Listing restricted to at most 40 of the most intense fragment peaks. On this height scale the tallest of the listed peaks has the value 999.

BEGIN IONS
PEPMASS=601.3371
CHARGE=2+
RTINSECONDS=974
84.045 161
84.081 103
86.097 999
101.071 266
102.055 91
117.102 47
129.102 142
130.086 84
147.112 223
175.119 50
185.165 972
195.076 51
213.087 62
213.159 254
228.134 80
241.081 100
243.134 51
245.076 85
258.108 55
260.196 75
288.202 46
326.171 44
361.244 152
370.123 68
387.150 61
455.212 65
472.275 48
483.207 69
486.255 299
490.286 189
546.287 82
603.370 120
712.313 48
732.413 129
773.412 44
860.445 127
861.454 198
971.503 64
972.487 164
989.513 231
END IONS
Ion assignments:
y1 +K: 147.11
y2 +I: 260.20
y3 +T: 361.24
y4 +E: 490.29
y5 +I: 603.37
y6 +E: 732.41
y7 +E: 861.45
y8 +Q: 989.51
b2 +LV: 213.16
y1-H2O: 129.10
y1-NH3: 130.09
y4-H2O: 472.28
y8-H2O: 971.50
y8-NH3: 972.49
y8-H2O^2+: 486.26
a2: 185.17
internal VQ: 228.13
internal EI: 243.13
internal QE: 258.11
internal QEE: 387.15
imm(E-H2O): 84.05
imm(K-NH3): 84.08
imm(L/I): 86.10
imm(Q): 101.07
imm(E): 102.06
Interpretation: LVQEEIETIK
Est. probability: 99%
Chemical formula: C53H92N12O19 | Explained intensity: 84% | Bonds covered: 8 of 9 | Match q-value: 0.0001 | Protein: Glutamate synthase (NADPH), homotetrameric (Cthe_0372, A3DCD1) | Order not shown by the fragments: L1-V2

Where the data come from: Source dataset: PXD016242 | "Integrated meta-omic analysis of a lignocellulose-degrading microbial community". Sample conditions: organism: SEM1b microbial consortium (Ruminiclostridium thermocellum, Coprothermobacter proteolyticus, Methanothermobacter thermautotrophicus and others); material: cells from culture; medium: spruce cellulose medium; time: 18 h. The proteins underwent trypsin digestion. Measured on Q Exactive (HCD).